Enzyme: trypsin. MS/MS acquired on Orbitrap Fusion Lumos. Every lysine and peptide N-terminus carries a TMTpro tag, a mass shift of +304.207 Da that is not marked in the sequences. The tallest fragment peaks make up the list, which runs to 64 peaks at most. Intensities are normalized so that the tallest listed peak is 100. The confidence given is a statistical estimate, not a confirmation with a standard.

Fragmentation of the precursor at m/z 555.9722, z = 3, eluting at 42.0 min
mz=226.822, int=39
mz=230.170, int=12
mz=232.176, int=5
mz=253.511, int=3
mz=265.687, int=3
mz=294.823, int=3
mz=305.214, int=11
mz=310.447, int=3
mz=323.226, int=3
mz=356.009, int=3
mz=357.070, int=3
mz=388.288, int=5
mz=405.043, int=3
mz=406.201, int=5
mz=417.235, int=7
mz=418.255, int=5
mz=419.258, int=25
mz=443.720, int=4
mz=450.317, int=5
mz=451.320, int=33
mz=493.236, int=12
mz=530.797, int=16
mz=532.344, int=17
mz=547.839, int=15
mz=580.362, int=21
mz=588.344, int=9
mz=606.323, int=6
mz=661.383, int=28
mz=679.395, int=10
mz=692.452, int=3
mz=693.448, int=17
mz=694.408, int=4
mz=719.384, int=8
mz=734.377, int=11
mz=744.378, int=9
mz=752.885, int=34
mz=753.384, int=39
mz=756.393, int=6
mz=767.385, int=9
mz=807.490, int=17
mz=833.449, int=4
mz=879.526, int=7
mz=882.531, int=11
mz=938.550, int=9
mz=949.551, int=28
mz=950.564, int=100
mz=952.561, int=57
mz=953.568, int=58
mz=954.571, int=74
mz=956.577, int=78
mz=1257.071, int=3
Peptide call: RSGMPVQISSGSR (confidence 0.90)
Modifications: only the fixed ones
Calculated mass: 1664.8953 Da
Error: -0.3 ppm
Backbone bonds with an ion: 5 of 12
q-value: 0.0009
Measured neutral mass: 1664.895 Da
Matched peaks:
mz=226.822, int=39, id=unknown
mz=230.170, int=12, id=unknown
mz=232.176, int=5, id=unknown
mz=253.511, int=3, id=unknown
mz=265.687, int=3, id=unknown
mz=294.823, int=3, id=unknown
mz=305.214, int=11, id=intact tag
mz=310.447, int=3, id=unknown
mz=323.226, int=3, id=unknown
mz=356.009, int=3, id=unknown
mz=357.070, int=3, id=unknown
mz=388.288, int=5, id=unknown
mz=405.043, int=3, id=unknown
mz=406.201, int=5, id=y4
mz=417.235, int=7, id=b5²⁺
mz=418.255, int=5, id=unknown
mz=419.258, int=25, id=unknown
mz=443.720, int=4, id=unknown
mz=450.317, int=5, id=unknown
mz=451.320, int=33, id=unknown
mz=493.236, int=12, id=y5
mz=530.797, int=16, id=b7²⁺
mz=532.344, int=17, id=unknown
mz=547.839, int=15, id=unknown
mz=580.362, int=21, id=unknown
mz=588.344, int=9, id=b3-NH3
mz=606.323, int=6, id=y6
mz=661.383, int=28, id=unknown
mz=679.395, int=10, id=unknown
mz=692.452, int=3, id=unknown
mz=693.448, int=17, id=unknown
mz=694.408, int=4, id=unknown
mz=719.384, int=8, id=b4-NH3
mz=734.377, int=11, id=y7
mz=744.378, int=9, id=unknown
mz=752.885, int=34, id=unknown
mz=753.384, int=39, id=unknown
mz=756.393, int=6, id=unknown
mz=767.385, int=9, id=unknown
mz=807.490, int=17, id=unknown
mz=833.449, int=4, id=b5
mz=879.526, int=7, id=unknown
mz=882.531, int=11, id=unknown
mz=938.550, int=9, id=unknown
mz=949.551, int=28, id=unknown
mz=950.564, int=100, id=unknown
mz=952.561, int=57, id=unknown
mz=953.568, int=58, id=unknown
mz=954.571, int=74, id=unknown
mz=956.577, int=78, id=unknown
mz=1257.071, int=3, id=unknown